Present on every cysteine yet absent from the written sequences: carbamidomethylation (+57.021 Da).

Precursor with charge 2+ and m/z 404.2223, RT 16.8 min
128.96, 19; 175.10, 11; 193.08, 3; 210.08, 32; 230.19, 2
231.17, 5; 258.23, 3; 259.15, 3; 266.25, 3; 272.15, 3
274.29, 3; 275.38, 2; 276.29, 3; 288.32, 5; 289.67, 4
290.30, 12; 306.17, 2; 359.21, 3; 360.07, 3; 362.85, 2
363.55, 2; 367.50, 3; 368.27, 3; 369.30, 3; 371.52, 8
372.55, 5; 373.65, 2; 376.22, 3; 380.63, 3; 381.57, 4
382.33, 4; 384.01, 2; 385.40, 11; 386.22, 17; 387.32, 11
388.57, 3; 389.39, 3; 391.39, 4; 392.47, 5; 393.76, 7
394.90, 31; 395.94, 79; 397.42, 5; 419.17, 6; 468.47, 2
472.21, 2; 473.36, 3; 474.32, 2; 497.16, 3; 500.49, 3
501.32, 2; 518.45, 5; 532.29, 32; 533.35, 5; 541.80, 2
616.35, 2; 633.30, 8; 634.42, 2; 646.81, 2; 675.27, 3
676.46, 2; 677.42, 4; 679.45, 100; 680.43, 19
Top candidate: SSTIIMR (toss-up) or SSPFLTR (long shot)
Another sequence also explains some of the peaks.
Precursor neutral mass: 806.430 Da
Fragment assignments (first sequence): y4+ 532.29 | precursor-H2O++ 394.90 | y1+ or b2+ 175.10 | y5+ or b6+ 633.30 | y3+ 419.17 | y4+ isotope 533.35 | y2+ 306.17

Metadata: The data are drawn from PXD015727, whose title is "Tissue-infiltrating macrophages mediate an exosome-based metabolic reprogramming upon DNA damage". The material is from Mus musculus. The sample: run type: fraction series; material: bone marrow-derived macrophage conditioned medium; medium: serum-free medium; time: 24 hours culture; extract: SDS-PAGE gel slices, in-gel trypsin digest. The proteins were cleaved with trypsin. The peptides were measured on LTQ Orbitrap. Expect fragment mass errors of up to 0.5 m/z.